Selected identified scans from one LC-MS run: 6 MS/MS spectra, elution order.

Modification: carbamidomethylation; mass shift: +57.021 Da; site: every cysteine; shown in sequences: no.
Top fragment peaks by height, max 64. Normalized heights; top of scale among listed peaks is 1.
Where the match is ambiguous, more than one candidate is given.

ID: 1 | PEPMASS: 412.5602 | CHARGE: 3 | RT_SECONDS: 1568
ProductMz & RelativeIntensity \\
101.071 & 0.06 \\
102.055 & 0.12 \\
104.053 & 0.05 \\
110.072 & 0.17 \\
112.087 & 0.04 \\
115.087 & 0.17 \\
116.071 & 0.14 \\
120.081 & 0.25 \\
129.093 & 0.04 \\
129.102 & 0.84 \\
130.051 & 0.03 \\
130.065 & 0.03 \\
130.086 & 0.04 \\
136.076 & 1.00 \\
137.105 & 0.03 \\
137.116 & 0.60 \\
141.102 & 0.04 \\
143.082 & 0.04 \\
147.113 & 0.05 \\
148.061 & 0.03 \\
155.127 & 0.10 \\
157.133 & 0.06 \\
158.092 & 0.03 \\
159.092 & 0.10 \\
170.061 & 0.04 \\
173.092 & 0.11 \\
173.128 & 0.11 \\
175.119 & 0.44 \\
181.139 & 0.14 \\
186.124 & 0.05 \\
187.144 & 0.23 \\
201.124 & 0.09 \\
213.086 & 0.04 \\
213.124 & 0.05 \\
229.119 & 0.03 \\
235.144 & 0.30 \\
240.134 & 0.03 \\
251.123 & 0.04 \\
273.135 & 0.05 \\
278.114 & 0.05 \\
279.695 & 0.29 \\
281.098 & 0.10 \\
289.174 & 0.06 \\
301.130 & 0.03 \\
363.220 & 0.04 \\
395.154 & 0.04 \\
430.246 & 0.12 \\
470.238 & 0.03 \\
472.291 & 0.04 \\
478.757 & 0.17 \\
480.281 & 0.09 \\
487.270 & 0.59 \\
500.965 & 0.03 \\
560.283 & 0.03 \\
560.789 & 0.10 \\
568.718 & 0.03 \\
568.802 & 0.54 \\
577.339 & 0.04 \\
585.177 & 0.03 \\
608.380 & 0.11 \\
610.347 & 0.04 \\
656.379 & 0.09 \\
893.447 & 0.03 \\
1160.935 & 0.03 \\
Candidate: VYNWDVKRR
Confidence: 99%
Chemical formula: C56H86N18O14
Error: +1.4 ppm
Share of listed intensity explained: 45%
Order taken from the database: W4-D5, V6-R8
Annotated peaks: 175.12: y1, 279.70: y4^2, 430.25: y6^2, 487.27: y7^2, 568.80: y8^2, 158.09: y1-NH3, 656.38: y5-NH3, 478.76: y7-NH3^2, 560.28: y8-NH3^2, 235.14: a2, 273.14: internal NW-CO, 278.11: internal YN, 301.13: internal NW, 112.09: imm. R-NH3, 136.08: imm. Y, 159.09: imm. W

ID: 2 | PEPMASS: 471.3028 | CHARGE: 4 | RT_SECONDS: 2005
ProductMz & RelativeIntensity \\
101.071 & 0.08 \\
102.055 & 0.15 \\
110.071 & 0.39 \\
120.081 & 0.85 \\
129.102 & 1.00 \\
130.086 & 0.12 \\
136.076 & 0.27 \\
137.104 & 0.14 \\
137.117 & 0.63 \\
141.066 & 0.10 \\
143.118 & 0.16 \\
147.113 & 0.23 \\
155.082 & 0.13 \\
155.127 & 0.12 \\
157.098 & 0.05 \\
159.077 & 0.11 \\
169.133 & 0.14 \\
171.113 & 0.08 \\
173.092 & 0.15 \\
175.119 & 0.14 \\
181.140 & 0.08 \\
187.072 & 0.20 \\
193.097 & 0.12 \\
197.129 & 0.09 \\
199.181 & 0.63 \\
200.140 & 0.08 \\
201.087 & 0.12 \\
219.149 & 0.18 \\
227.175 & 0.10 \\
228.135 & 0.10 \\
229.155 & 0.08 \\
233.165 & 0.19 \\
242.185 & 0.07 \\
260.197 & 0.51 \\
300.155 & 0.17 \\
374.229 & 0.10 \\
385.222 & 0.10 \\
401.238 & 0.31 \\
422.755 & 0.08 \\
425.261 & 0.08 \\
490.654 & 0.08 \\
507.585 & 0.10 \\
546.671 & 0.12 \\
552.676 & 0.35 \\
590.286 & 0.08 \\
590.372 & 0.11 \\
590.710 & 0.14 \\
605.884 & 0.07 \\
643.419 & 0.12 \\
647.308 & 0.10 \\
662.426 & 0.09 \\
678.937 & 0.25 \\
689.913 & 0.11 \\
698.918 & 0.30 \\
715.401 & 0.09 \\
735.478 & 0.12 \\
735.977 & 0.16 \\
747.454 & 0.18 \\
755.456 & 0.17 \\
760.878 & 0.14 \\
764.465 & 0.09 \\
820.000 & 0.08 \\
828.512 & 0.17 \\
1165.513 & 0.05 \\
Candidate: LIGELAKEIRKKKDLK
Confidence: 90%
Chemical formula: C85H156N24O23
Error: +2.4 ppm
Share of listed intensity explained: 39%
Order taken from the database: G3-E4, K7-D14
Annotated peaks: 147.11: y1, 260.20: y2, 643.42: y10^2, 678.94: y11^2, 735.48: y12^2, 490.65: y12^3, 828.51: y14^2, 552.68: y14^3, 590.37: y15^3, 227.18: b2, 129.10: y1-H2O, 130.09: y1-NH3, 242.19: y2-H2O, 820.00: y14-NH3^2, 199.18: a2, 300.16: internal IGE, 102.06: imm. E, 590.71: y15^3 M+1, 735.98: y12^2 M+1

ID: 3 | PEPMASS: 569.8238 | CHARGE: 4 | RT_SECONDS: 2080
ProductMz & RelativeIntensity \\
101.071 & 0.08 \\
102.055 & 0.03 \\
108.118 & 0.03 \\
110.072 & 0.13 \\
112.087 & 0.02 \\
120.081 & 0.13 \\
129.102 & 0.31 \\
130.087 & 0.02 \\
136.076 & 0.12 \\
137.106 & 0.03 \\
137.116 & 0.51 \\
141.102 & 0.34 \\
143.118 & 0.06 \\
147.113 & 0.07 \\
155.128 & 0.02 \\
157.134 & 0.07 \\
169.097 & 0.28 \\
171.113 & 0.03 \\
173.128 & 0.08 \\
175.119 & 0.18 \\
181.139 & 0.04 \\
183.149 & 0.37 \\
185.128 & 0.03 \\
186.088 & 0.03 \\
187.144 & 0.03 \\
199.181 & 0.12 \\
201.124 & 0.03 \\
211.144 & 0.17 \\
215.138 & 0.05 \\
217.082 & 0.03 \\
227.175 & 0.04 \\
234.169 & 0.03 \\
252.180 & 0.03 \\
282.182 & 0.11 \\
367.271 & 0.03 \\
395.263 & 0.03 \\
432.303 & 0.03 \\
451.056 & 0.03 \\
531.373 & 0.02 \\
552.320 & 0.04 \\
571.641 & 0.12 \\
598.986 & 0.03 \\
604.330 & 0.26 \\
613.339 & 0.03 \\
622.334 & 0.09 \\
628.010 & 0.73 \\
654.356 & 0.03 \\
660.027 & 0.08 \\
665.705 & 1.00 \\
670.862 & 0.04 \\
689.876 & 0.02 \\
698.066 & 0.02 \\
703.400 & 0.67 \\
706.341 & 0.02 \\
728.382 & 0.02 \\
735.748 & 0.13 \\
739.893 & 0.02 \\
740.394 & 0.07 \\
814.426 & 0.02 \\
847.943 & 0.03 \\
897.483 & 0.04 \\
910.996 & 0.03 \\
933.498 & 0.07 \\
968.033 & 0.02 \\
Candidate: APIIAVTRNPQTARQAHLYR
Confidence: 90%
Chemical formula: C100H166N34O27
Error: -0.0 ppm
Share of listed intensity explained: 71%
Order taken from the database: V6-N9, Q11-Y19
Annotated peaks: 175.12: y1, 622.33: y10^2, 670.86: y11^2, 604.33: y15^3, 628.01: y16^3, 665.71: y17^3, 703.40: y18^3, 735.75: y19^3, 169.10: b2, 282.18: b3, 395.26: b4, 847.94: y14-NH3^2, 897.48: y15-NH3^2, 141.10: a2, 367.27: a4, 143.12: internal AV-CO, 157.13: internal IA-CO, 171.11: internal AV, 173.13: internal VT-CO, 183.15: internal PI-CO, 185.13: internal IA, 199.18: internal II-CO, 201.12: internal VT, 211.14: internal PI, 227.18: internal II, 101.07: imm. Q, 110.07: imm. H, 112.09: imm. R-NH3, 136.08: imm. Y

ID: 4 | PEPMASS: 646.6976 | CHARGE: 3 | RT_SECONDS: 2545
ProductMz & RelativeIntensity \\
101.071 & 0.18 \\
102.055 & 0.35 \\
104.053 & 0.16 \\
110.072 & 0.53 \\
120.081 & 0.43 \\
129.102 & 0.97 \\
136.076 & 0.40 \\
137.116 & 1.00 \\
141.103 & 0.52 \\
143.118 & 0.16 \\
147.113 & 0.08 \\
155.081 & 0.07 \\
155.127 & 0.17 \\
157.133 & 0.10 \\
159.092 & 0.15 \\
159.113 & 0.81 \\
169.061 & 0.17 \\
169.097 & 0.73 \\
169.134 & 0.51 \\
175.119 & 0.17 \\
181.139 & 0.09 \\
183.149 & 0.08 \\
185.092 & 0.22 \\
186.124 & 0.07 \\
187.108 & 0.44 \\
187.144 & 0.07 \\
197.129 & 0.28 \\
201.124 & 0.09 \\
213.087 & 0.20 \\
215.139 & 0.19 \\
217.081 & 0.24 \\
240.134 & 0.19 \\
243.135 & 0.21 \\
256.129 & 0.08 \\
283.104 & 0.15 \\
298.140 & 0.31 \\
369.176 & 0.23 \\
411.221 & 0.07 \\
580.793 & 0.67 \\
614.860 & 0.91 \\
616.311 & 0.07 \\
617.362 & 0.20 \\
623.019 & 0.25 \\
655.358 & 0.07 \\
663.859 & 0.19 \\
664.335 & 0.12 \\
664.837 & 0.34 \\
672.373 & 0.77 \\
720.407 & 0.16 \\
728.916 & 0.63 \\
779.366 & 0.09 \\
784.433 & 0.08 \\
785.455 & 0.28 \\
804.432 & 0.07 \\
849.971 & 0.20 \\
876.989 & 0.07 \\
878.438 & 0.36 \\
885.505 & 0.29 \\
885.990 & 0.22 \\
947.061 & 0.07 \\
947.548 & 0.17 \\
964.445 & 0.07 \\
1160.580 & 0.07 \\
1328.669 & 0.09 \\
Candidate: APAEILN[Deamidated]GKEISAQIRAR
Confidence: 90%
Chemical formula: C83H144N26O27
Error: +0.8 ppm
Share of listed intensity explained: 37%
Order taken from the database: G8-A17
Annotated peaks: 175.12: y1, 614.86: y11^2, 672.37: y12^2, 728.92: y13^2, 785.46: y14^2, 849.97: y15^2, 885.51: y16^2, 623.02: y17^3, 169.10: b2, 240.13: b3, 369.18: b4, 663.86: y12-NH3^2, 720.41: y13-NH3^2, 876.99: y16-NH3^2, 141.10: a2, 298.14: internal PAE, 411.22: internal PAEI, 101.07: imm. Q, 102.06: imm. E

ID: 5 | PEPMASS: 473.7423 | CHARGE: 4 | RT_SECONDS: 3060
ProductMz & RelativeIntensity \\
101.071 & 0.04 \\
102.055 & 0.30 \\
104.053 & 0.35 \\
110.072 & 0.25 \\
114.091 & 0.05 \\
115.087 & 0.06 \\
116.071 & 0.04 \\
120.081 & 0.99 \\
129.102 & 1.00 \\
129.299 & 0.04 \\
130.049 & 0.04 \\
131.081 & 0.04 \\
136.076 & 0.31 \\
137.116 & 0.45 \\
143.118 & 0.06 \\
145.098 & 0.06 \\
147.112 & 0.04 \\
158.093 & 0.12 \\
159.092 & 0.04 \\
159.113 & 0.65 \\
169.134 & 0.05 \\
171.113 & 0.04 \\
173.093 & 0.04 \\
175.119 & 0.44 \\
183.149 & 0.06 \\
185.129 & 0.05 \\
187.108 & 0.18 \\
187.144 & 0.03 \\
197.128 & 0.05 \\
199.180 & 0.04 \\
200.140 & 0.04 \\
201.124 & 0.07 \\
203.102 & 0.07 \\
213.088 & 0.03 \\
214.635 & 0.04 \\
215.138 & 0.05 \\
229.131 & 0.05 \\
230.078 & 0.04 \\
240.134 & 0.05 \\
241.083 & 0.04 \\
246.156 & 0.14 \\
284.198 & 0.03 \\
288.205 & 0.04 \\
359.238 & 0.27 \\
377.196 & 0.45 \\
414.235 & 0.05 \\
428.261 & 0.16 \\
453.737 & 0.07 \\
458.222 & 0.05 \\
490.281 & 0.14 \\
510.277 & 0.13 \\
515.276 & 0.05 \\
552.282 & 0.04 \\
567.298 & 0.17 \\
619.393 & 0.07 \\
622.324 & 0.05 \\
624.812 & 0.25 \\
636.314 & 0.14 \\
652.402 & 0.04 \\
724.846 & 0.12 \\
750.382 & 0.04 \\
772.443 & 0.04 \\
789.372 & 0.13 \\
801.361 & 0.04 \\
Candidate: SVKEAEDNIREMLMAR
Confidence: 99%
Chemical formula: C77H134N24O27S2
Error: +5.8 ppm
Share of listed intensity explained: 43%
Order taken from the database: S1-V2, R10-E11
Annotated peaks: 175.12: y1, 246.16: y2, 377.20: y3, 490.28: y4, 453.74: y7^2, 510.28: y8^2, 567.30: y9^2, 624.81: y10^2, 724.85: y12^2, 789.37: y13^2, 187.11: b2, 515.28: b5, 636.31: b11^2, 158.09: y1-NH3, 229.13: y2-NH3, 159.11: a2, 458.22: internal KEAE, 102.06: imm. E, 104.05: imm. M

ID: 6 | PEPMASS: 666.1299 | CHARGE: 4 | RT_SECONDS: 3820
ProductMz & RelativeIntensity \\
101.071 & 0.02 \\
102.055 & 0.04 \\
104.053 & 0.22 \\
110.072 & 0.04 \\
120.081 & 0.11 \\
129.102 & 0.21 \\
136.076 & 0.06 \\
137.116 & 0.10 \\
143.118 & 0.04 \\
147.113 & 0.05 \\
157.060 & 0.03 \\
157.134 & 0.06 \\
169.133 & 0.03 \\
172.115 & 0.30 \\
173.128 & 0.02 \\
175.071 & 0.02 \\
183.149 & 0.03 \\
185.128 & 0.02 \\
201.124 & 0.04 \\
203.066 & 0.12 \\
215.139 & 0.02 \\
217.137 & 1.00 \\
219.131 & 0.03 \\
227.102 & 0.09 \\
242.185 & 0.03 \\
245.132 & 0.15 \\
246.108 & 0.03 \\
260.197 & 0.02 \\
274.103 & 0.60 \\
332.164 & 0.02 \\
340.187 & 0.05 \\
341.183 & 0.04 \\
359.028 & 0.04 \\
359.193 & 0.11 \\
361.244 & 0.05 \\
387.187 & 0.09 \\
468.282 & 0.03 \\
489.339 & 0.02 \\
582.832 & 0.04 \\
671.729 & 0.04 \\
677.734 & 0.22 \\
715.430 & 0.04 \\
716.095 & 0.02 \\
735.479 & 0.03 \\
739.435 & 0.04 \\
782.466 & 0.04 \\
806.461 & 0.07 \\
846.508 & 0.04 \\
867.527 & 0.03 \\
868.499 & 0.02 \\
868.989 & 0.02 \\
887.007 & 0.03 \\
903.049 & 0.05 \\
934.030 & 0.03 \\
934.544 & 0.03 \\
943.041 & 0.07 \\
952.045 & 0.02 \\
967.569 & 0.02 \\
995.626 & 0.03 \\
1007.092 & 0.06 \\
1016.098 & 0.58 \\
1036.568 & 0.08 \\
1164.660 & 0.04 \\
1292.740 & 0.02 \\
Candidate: MISDAIPELKASIKKGEDFVKTLK
Confidence: 99%
Chemical formula: C120H205N29O36S
Error: +3.1 ppm
Share of listed intensity explained: 77%
Order taken from the database: M1-I2, D4-A5, A11-K14, G16-D18, F19-V20
Annotated peaks: 147.11: y1, 260.20: y2, 361.24: y3, 489.34: y4, 735.48: y6, 1036.57: y9, 1164.66: y10, 582.83: y10^2, 782.47: y14^2, 846.51: y15^2, 903.05: y16^2, 967.57: y17^2, 1016.10: y18^2, 677.73: y18^3, 715.43: y19^3, 806.46: y22^3, 245.13: b2, 332.16: b3, 129.10: y1-H2O, 242.19: y2-H2O, 1007.09: y18-H2O^2, 217.14: a2, 157.13: internal AI-CO, 173.13: internal IS-CO, 175.07: internal SD-CO, 185.13: internal AI, 201.12: internal IS, 203.07: internal SD, 215.14: internal TL, 227.10: internal PE, 274.10: internal SDA, 340.19: internal IPE, 387.19: internal ISDA, 468.28: internal PELK, 102.06: imm. E, 104.05: imm. M, 120.08: imm. F

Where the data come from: Organism of origin: Homo sapiens. The protease here was trypsin. Precursors were fragmented using HCD.